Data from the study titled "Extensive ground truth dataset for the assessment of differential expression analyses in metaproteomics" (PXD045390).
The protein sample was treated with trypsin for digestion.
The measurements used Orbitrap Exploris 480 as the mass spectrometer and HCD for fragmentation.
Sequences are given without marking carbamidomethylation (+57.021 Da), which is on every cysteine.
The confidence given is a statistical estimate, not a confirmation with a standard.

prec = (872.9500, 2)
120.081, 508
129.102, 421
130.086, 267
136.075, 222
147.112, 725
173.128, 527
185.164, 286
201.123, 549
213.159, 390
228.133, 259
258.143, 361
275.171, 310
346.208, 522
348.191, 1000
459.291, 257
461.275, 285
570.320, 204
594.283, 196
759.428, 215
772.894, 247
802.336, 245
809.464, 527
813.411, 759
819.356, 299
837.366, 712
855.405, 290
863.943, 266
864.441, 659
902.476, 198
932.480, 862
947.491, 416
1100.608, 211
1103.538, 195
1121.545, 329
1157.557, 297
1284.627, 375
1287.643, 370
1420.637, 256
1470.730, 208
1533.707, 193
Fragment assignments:
147.112: y1 +K
275.171: y2 +Q
346.208: y3 +A
459.291: y4 +L
1121.545: y10
772.894: y13^2 +FIY
201.123: b2 +SI
348.191: b3 +F
461.275: b4 +I
1470.730: b13
129.102: y1-18
130.086: y1-17
258.143: y2-17
594.283: y5-18
837.366: y7-17
1103.538: y10-18
173.128: a2
863.943: parent-18^2
228.133: int(IN)
120.081: imm F
136.075: imm Y
Candidate sequences:
1. SIFIYGPINQELAQK, carrying an aluminium ion in place of three protons (+23.958 Da) at an undetermined site (90%)